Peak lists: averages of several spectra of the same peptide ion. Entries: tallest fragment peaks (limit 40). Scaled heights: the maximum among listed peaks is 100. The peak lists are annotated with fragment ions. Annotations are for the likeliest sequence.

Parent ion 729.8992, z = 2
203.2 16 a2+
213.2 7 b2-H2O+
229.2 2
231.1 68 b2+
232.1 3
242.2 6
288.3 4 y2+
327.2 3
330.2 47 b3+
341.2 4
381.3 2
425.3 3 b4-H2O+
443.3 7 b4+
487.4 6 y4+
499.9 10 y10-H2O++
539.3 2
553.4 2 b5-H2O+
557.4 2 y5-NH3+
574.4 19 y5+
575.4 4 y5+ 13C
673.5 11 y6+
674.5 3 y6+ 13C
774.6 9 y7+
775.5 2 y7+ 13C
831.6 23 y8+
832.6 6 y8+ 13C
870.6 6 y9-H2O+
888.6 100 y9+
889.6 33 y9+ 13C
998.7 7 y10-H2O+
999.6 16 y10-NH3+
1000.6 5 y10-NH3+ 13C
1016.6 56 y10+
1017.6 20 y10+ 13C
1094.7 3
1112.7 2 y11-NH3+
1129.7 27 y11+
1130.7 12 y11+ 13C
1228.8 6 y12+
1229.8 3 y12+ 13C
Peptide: TEVLQGGTVSAQLR (confidence 99%)
Modifications: none
Matched intensity: 96%

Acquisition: The sample comes from Zea mays. Acquired with HCD fragmentation. Fragment m/z values are accurate only to about 0.5.